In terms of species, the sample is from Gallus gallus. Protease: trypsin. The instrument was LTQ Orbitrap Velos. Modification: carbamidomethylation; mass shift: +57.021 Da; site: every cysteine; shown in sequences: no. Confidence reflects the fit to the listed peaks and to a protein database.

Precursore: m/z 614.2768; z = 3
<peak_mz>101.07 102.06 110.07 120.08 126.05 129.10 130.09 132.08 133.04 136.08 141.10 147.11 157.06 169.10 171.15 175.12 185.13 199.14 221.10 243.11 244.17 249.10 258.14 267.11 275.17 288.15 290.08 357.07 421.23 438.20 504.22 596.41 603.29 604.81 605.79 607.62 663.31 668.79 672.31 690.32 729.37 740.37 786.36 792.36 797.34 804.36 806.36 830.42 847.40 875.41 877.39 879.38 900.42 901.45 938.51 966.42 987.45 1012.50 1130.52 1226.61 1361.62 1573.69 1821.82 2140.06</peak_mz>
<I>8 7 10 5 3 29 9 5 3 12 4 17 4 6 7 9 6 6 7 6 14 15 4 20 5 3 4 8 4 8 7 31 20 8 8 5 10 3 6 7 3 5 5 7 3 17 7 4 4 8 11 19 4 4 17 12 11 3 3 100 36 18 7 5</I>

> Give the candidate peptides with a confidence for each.
MRTDVSNASSECEVQK, 99%

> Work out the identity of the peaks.
129.10 (y1-H2O), 603.29 (b5), 879.38 (y7), 804.36 (b7), 147.11 (y1), 966.42 (y8), 663.31 (y5), 130.09 (y1-NH3), 875.41 (b8), 101.07 (Q immonium), 438.20 (b8^2+), 102.06 (E immonium), 504.22 (b4), 690.32 (b6), 792.36 (y6), 672.31 (b6-H2O), 275.17 (y2), 786.36 (b7-H2O), 847.40 (a8), 258.14 (y2-NH3), 288.15 (b2), 133.04 (C(cam) immonium)

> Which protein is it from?
Nucleolar protein 8 (NOL8, A0A8V1A7W3), residues 735 to 750.